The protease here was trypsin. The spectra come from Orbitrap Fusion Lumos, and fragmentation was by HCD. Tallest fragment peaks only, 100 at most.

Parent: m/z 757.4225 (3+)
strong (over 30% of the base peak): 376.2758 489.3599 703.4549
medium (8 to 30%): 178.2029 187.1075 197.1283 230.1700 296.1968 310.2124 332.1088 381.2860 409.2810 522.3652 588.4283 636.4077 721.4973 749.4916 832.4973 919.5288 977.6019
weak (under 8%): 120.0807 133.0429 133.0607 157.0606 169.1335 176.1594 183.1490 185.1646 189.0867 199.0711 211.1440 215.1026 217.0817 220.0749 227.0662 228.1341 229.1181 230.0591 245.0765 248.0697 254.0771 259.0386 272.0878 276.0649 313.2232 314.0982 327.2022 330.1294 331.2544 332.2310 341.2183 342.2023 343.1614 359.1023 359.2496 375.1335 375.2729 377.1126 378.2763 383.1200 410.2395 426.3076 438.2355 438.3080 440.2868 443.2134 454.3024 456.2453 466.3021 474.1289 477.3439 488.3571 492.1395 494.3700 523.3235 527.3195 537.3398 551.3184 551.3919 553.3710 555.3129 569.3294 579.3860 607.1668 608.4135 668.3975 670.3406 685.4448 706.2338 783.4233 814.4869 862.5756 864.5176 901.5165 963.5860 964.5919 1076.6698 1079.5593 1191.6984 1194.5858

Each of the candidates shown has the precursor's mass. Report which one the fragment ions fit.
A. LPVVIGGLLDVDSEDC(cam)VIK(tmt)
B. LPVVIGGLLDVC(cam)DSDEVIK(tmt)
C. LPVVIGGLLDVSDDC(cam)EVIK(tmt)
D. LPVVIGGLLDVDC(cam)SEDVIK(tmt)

D fits best. Matched b and y ions per candidate: 16 for A, 16 for B, 14 for C and 19 for D.

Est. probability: 99%
Matched peaks: 489.36 = y2; 376.28 = y1; 703.45 = y4; 409.28 = b4; 588.43 = y3; 977.60 = b10; 749.49 = b8; 296.20 = int(PVV); 636.41 = b7; 230.17 = whole tag; 310.21 = b3; 522.37 = b5; 381.29 = a4; 832.50 = y5; 919.53 = y6; 197.13 = int(PV); 187.11 = int(DV-CO); 721.50 = a8; 332.11 = int(SED); 215.10 = int(DV); 133.04 = immonium C(cam); 211.14 = b2; 492.14 = int(DC(cam)SE); 862.58 = b9; 276.06 = int(DC(cam)); 494.37 = a5; 523.32 = int(PVVIGG); 341.22 = int(IGGL); 217.08 = int(SE); 228.13 = int(IGG); 608.41 = a7; 248.07 = int(C(cam)S); 229.12 = int(LD); 1191.70 = b12; 245.08 = int(ED); 1194.59 = y8; 579.39 = b6; 169.13 = int(PV-CO); 330.13 = int(DVD); 199.07 = int(SE-H2O); 314.10 = int(SED-H2O); 1076.67 = b11; 183.15 = a2; 814.49 = y5-H2O; 466.30 = int(PVVIG); 359.10 = int(C(cam)SE-H2O); 189.09 = int(SE-CO); 1079.56 = y7; 327.20 = int(VIGG); 377.11 = int(C(cam)SE); 443.21 = int(LDVD); 220.07 = int(C(cam)S-CO); 375.13 = int(VDC(cam)); 342.20 = int(LLD); 230.06 = int(C(cam)S-H2O); 551.39 = a6; 901.52 = y6-H2O; 227.07 = int(ED-H2O); 359.25 = y1-NH3; 685.44 = y4-H2O